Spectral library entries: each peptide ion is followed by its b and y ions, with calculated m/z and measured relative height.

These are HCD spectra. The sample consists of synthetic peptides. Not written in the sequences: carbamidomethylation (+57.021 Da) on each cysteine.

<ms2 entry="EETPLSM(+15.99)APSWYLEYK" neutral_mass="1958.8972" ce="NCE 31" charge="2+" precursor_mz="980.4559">
<mass>147.113 259.092 310.176 360.140 439.219 552.303 570.277 695.821 715.366 800.889 804.344 851.413 875.382 901.445 988.477 1085.530 1156.567 1303.603 1390.635 1503.719 1600.772</mass>
<relInt>50 100 200 50 60 100 20 30 110 1000 30 190 30 40 40 590 300 130 310 40 90</relInt>
<label>"y(1)" "b(2)" "y(2)" "b(3)" "y(3)" "y(4)" "b(5)" "y(11)++" "y(5)" "y(13)++" "b(7)" "y(14)++" "b(8)" "y(6)" "y(7)" "y(8)" "y(9)" "y(10)" "y(11)" "y(12)" "y(13)"</label>
</ms2>

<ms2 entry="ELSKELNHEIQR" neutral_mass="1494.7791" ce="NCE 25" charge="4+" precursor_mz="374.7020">
<mass>175.119 243.134 303.178 341.685 389.547 398.707 416.262 418.558 455.249 456.253 519.770 545.304 583.817 627.333 682.363 796.406</mass>
<relInt>160 50 220 330 250 630 380 1000 250 150 590 450 50 60 100 50</relInt>
<label>"y(1)" "b(2)" "y(2)" "y(5)++" "y(9)+++" "y(6)++" "y(3)" "y(10)+++" "y(7)++" "y(11)+++" "y(8)++" "y(4)" "y(9)++" "y(10)++" "y(5)" "y(6)"</label>
</ms2>

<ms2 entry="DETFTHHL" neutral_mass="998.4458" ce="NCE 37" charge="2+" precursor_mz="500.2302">
<mass>132.102 245.077 254.137 269.161 327.672 346.124 378.195 406.220 507.267 654.336 755.383</mass>
<relInt>40 550 10 1000 40 80 10 270 250 160 160</relInt>
<label>"y(1)" "b(2)" "y(4)++" "y(2)" "y(5)++" "b(3)" "y(6)++" "y(3)" "y(4)" "y(5)" "y(6)"</label>
</ms2>

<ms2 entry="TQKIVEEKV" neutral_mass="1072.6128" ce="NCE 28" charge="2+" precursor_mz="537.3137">
<mass>118.086 230.114 246.181 358.208 375.224 422.761 471.293 478.774 504.266 570.361 603.335 699.404 716.419 828.446 844.514</mass>
<relInt>40 700 180 180 210 180 310 260 150 150 300 190 450 240 1000</relInt>
<label>"y(1)" "b(2)" "y(2)" "b(3)" "y(3)" "y(7)++" "b(4)" "b(8)++" "y(4)" "b(5)" "y(5)" "b(6)" "y(6)" "b(7)" "y(7)"</label>
</ms2>